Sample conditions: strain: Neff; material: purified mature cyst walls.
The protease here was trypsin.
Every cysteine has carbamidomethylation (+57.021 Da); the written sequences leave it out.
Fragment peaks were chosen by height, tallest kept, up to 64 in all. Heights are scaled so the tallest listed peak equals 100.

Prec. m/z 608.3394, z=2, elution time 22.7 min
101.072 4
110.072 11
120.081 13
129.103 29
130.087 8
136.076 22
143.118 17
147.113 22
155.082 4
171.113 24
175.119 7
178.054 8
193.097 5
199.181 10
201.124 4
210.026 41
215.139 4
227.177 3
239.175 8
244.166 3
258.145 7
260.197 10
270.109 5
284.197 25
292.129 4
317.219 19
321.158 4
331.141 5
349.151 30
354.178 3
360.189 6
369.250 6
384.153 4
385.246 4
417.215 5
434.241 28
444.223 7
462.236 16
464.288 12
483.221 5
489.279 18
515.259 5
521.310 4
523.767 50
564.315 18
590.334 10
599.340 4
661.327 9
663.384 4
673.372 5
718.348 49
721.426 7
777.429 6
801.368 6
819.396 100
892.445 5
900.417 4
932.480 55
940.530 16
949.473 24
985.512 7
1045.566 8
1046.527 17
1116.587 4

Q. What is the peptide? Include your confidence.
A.
- VAIITGGDSGIGR - confident

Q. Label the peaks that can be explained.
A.
143.118 → a2
171.113 → b2
175.119 → y1
258.145 → int. SGI
284.197 → b3
385.246 → int. IITG
489.279 → y5
661.327 → y7
718.348 → y8
819.396 → y9
932.480 → y10
1045.566 → y11